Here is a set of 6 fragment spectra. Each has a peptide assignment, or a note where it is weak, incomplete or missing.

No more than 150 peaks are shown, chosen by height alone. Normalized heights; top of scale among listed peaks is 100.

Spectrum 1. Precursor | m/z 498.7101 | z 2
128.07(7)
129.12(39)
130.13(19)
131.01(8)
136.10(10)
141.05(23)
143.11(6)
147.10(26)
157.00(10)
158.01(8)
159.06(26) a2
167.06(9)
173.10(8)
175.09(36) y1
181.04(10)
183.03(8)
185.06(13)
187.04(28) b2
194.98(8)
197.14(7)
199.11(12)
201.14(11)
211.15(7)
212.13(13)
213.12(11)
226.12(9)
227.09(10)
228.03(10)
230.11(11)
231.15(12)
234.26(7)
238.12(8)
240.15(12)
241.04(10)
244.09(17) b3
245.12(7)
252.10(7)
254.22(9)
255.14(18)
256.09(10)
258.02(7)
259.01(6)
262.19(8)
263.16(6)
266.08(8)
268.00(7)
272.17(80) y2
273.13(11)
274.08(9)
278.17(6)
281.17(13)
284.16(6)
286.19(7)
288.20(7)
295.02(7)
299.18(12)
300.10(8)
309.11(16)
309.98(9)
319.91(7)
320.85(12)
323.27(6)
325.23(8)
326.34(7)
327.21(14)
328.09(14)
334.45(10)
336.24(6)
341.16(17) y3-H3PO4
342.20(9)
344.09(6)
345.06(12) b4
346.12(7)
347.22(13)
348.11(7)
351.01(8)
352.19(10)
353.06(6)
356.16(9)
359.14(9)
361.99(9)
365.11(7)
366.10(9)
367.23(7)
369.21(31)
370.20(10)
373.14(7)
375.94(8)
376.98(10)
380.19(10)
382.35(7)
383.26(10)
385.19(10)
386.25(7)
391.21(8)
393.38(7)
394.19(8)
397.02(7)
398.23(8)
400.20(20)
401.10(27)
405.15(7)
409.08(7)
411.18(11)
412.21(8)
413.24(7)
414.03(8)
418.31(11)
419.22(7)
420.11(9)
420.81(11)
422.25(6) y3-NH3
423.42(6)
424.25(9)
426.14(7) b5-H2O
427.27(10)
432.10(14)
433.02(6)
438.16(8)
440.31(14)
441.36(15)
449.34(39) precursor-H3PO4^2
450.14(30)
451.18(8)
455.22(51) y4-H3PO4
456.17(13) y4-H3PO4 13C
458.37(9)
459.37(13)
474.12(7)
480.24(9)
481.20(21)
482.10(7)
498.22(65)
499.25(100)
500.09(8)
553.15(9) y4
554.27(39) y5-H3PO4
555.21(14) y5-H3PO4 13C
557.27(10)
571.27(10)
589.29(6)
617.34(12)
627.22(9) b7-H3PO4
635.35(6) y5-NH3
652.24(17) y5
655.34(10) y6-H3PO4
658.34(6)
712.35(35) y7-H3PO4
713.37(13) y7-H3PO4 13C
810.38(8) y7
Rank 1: ADGTVNS(ph)PR
ID confidence: 0.99
Lower-ranked matches: none close
Elemental formula: C36H62N13O18P; Calculated mass: 995.4073 Da; Mass error: -1.7 ppm; Cleavages seen: 6 of 8

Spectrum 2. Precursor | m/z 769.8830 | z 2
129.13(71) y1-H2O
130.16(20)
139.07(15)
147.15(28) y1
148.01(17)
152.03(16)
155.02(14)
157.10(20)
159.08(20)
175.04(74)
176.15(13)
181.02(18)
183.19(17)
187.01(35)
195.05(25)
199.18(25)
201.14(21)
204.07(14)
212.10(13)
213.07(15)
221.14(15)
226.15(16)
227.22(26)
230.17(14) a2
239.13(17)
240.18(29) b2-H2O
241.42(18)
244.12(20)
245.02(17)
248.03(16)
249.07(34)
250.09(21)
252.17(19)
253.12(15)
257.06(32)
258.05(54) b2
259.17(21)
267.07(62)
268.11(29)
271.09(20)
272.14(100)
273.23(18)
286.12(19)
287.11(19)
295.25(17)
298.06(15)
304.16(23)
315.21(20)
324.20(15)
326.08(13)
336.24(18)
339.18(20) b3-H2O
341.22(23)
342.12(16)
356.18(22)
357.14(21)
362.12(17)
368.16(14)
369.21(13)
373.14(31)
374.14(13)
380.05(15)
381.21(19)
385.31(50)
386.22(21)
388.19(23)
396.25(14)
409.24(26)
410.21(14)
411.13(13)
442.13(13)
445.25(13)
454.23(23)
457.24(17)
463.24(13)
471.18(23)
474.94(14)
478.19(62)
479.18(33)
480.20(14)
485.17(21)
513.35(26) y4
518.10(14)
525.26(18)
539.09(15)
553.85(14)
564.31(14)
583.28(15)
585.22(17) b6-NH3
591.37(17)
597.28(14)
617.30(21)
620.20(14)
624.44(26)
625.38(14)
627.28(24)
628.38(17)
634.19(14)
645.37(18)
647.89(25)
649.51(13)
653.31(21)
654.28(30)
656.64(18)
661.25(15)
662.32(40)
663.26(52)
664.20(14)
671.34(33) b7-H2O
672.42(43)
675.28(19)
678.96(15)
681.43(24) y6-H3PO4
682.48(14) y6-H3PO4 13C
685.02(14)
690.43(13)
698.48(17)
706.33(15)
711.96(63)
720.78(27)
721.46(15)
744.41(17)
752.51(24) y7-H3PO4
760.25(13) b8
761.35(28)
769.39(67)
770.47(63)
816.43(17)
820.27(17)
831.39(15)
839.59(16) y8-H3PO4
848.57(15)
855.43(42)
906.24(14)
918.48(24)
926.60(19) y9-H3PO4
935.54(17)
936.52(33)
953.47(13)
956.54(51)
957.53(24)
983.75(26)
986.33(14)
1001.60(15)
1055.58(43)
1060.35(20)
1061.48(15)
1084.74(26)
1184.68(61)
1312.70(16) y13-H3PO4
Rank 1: QEVTGSSAVS(ph)PIRK
ID confidence: 0.99
Lower-ranked matches: none close
Elemental formula: C61H108N19O25P; Calculated mass: 1537.7501 Da; Mass error: +0.9 ppm; Cleavages seen: 4 of 13

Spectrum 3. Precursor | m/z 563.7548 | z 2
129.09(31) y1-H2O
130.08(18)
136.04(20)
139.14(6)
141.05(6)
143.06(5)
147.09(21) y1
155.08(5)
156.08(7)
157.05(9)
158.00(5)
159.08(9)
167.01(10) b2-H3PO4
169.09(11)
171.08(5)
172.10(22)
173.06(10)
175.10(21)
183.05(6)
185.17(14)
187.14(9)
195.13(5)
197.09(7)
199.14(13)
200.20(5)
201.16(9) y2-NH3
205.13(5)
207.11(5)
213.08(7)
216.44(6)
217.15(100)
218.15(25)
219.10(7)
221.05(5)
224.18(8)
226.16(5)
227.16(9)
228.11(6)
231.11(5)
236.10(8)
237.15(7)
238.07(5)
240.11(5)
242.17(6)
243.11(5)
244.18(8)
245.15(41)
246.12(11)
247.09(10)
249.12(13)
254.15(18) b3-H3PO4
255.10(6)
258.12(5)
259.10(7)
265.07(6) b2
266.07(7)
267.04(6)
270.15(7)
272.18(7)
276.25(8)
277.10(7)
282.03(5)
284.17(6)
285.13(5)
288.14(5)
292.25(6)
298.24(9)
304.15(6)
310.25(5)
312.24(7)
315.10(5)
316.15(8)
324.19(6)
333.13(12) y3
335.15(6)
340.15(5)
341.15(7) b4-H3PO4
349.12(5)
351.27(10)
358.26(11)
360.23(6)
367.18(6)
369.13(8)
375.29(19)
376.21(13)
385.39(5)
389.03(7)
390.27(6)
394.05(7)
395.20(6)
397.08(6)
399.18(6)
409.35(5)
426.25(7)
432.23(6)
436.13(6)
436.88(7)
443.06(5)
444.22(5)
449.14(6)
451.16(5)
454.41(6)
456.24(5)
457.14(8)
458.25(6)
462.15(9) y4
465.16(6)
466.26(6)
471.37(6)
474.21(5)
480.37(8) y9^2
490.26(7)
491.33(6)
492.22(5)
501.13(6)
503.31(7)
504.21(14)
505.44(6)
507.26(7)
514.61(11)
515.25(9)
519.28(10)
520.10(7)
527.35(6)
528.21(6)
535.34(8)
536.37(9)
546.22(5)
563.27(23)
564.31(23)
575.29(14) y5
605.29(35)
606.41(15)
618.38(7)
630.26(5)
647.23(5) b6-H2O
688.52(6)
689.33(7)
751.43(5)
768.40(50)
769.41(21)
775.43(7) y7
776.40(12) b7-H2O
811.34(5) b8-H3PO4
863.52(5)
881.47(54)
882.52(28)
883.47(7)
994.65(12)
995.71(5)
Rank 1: S(ph)PSSLLEDAK
ID confidence: 0.45
Lower-ranked matches: SPSS(ph)LLEDAK (confidence 0.30); SPS(ph)SLLEDAK (confidence 0.25)
Same sequence; the site is what is uncertain.

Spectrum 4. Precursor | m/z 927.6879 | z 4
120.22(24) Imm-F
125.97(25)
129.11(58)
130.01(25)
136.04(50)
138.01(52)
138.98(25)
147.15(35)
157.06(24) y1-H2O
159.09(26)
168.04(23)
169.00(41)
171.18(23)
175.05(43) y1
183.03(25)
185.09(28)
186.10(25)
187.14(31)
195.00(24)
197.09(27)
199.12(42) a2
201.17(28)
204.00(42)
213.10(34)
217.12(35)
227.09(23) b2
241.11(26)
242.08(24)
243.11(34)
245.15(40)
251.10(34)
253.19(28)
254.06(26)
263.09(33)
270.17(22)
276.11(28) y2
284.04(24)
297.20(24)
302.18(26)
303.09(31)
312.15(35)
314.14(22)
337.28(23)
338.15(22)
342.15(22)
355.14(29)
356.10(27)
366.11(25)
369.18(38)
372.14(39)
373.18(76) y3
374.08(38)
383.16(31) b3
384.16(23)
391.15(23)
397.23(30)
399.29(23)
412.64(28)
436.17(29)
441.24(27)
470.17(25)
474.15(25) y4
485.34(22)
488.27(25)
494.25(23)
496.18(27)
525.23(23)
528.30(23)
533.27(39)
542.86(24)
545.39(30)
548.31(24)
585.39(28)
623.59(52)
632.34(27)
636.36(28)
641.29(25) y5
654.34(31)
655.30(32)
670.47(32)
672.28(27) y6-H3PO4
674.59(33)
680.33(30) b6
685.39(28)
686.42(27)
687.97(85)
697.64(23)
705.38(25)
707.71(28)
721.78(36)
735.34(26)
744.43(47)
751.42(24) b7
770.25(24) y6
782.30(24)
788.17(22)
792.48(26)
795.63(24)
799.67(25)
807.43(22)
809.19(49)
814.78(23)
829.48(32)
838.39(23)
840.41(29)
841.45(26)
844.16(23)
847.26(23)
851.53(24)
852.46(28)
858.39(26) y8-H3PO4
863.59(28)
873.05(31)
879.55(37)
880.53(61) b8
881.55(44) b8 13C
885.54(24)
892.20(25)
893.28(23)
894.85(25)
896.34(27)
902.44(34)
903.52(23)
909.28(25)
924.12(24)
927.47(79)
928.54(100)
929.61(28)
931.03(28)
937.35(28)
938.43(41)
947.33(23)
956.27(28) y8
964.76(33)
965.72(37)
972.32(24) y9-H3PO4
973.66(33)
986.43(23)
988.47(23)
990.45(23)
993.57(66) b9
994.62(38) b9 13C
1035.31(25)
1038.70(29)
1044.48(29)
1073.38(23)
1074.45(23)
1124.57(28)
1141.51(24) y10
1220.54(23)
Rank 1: LLRPSLAELHDELEKEPFEDGFANGEES(ph)TPTR with an M+1 precursor
ID confidence: 0.60
Lower-ranked matches: LLRPSLAELHDELEKEPFEDGFANGEEST(ph)PTR with an M+1 precursor (confidence 0.20); LLRPSLAELHDELEKEPFEDGFAN(deam)GEES(ph)TPTR (confidence 0.15)

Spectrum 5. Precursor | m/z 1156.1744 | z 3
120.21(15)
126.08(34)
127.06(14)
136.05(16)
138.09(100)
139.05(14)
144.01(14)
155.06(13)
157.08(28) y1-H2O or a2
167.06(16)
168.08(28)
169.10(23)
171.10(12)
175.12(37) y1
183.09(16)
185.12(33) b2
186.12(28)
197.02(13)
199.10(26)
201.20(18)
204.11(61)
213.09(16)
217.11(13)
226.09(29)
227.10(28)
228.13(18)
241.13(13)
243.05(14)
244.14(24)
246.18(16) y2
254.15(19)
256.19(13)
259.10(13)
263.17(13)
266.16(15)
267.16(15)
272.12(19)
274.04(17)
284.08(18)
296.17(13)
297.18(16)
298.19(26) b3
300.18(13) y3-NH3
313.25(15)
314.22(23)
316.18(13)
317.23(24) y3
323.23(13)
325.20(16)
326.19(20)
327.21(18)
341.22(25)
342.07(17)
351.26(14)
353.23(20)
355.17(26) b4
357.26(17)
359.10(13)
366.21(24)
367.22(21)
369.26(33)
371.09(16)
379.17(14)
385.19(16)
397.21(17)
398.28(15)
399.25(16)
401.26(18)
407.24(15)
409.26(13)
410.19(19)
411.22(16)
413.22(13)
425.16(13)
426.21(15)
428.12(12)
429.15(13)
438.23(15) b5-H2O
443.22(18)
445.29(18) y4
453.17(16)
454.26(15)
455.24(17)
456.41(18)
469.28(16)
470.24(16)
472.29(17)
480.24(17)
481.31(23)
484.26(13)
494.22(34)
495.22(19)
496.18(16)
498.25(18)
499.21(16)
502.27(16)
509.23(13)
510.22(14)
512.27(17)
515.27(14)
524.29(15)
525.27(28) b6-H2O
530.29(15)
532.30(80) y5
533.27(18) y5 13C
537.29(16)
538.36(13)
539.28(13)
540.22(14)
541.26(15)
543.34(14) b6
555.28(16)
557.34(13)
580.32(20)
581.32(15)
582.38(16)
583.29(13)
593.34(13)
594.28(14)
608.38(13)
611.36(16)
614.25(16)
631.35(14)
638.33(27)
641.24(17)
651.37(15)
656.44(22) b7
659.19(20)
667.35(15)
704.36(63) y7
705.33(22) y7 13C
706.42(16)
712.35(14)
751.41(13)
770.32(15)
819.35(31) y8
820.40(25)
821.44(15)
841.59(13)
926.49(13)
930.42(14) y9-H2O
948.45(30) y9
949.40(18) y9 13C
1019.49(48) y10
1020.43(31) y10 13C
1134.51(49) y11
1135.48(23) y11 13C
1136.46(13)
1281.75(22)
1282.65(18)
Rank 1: ALLGTSLLLDGVESES(ph)DEEFFDAEDGDSQAAR
ID confidence: 0.50
Lower-ranked matches: ALLGTSLLLDGVES(ph)ESDEEFFDAEDGDSQAAR (confidence 0.45)
Same sequence; the site is what is uncertain.

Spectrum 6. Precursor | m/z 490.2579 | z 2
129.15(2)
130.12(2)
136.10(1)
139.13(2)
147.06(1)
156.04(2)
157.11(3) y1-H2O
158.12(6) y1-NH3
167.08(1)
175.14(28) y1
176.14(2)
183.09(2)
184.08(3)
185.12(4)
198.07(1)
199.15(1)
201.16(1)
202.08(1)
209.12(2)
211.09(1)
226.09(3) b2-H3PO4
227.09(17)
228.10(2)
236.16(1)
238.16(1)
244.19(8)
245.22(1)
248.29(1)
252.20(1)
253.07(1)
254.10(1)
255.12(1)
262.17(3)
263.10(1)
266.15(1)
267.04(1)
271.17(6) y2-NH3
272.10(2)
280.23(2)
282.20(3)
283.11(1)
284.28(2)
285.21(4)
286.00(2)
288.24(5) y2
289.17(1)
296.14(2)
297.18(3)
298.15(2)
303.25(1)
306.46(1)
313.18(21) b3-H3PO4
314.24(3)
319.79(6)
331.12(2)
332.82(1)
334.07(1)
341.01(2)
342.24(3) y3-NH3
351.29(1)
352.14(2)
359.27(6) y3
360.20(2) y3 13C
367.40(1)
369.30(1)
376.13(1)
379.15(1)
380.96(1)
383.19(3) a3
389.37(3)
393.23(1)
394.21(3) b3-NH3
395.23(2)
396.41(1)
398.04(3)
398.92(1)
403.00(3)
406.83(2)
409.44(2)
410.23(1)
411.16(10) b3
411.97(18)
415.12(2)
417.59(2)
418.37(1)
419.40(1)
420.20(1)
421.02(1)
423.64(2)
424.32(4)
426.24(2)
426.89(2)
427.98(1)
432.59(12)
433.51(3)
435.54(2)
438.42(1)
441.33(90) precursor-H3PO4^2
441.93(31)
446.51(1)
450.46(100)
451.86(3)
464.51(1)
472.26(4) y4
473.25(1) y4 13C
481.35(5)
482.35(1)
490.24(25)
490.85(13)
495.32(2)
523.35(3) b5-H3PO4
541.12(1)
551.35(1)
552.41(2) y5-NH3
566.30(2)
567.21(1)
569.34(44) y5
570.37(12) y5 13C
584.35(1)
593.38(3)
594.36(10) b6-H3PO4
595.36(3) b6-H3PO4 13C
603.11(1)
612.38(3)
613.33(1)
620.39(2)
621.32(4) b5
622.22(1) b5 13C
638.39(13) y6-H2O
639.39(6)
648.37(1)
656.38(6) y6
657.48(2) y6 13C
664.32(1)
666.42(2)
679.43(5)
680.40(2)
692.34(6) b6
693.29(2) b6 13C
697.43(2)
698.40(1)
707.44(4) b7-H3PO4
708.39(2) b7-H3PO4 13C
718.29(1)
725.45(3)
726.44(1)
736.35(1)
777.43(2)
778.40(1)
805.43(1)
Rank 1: S(ph)RSPLAIR
ID confidence: 0.90
Lower-ranked matches: none close
Elemental formula: C38H71N14O14P; Calculated mass: 978.5012 Da; Mass error: +0.1 ppm; Cleavages seen: 6 of 7

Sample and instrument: Origin (species): Mus musculus. Acquired on Orbitrap Fusion Lumos. Fragment tolerance: 0.5 m/z.